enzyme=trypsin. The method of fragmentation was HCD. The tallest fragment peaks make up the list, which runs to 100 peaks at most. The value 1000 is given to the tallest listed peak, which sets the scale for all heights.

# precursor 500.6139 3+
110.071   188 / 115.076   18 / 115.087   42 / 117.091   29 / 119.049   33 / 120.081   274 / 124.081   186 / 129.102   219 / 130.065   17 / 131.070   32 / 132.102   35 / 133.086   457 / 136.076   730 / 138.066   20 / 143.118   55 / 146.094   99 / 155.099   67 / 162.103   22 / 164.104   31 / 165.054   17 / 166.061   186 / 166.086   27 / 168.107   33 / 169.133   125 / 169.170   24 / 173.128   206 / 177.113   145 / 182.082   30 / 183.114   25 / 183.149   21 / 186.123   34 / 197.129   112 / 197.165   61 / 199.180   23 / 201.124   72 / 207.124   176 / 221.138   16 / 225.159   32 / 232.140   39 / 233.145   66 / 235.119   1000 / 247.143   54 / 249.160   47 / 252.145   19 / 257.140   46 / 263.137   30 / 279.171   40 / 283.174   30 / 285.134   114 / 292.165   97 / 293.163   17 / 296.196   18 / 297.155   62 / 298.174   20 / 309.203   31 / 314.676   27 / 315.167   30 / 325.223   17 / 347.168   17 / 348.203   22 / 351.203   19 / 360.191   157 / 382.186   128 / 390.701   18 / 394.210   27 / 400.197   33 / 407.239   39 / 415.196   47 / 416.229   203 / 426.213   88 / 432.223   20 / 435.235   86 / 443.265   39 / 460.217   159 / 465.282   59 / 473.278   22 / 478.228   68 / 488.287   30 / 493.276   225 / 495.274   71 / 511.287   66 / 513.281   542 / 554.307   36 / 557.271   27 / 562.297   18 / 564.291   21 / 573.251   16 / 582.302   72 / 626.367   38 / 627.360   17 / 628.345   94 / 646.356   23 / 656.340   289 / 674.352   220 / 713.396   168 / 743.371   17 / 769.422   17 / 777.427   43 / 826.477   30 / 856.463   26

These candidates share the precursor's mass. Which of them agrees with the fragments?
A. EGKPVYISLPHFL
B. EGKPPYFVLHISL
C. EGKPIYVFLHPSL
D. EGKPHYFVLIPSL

Which one? A, EGKPVYISLPHFL. Totals of matched b and y ions: 12 for A, 2 for B, 3 for C and 2 for D.

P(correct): 99%
Assigned peaks: 110.071 = immonium H; 120.081 = immonium F; 132.102 = y1; 136.076 = immonium Y; 247.143 = b5-H2O(2+); 257.140 = y4(2+); 279.171 = y2; 283.174 = internal-GKP; 297.155 = b3-H2O; 298.174 = internal-SLP; 315.167 = b3; 325.223 = internal-KPV; 348.203 = internal-LPH; 360.191 = internal-PVY; 382.186 = internal-PHF; 394.210 = b4-H2O; 416.229 = y3; 435.235 = internal-SLPH; 473.278 = internal-PVYI; 488.287 = internal-KPVY; 493.276 = b5-H2O; 495.274 = y8(2+); 511.287 = b5; 513.281 = y4; 626.367 = y5; 646.356 = a6; 656.340 = b6-H2O; 674.352 = b6; 713.396 = y6; 769.422 = b7-H2O; 826.477 = y7; 856.463 = b8-H2O